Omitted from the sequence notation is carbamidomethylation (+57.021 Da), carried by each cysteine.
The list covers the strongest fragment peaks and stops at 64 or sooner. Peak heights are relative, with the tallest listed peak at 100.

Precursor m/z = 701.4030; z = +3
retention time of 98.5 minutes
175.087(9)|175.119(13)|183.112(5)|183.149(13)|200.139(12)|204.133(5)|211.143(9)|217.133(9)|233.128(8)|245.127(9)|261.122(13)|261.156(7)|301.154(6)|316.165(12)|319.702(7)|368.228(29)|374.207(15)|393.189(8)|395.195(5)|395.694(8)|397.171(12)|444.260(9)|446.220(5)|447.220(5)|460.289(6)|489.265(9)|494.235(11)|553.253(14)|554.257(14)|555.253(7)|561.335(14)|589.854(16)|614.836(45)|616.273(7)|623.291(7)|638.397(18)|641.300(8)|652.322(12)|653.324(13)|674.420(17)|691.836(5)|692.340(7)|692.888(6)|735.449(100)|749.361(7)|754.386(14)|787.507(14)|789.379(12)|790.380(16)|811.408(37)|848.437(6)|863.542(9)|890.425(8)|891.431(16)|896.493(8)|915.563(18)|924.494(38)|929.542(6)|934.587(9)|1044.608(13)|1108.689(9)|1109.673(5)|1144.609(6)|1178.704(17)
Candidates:
#1 (fo)-AGVHTFLGIPFAKPPVGPLR - 65%
Neutral mass: 2101.187 Da
Ions assigned: 175.119 [y_1], 183.149 [internal IP-CO], 200.139 [internal AK], 211.143 [internal IP], 217.133 [internal PF-CO], 245.127 [internal PF], 316.165 [internal PFA], 319.702 [y_6++], 368.228 [y_7++], 393.189 [b_4], 444.260 [internal PFAK], 494.235 [b_5], 561.335 [internal PPVGPL], 589.854 [y_11++], 623.291 [b_6-H2O], 638.397 [y_6], 641.300 [b_6], 735.449 [y_7], 754.386 [b_7], 811.408 [b_8], 863.542 [y_8], 896.493 [a_9], 924.494 [b_9], 934.587 [y_9], 1178.704 [y_11]

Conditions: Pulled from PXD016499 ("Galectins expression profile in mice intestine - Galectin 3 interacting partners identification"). Sample organism: Mus musculus. Conditions of this sample: strain: C57BL/6; material: jejunum enterocytes. Peptides were generated by digestion with trypsin. Tandem mass spectra were obtained by HCD.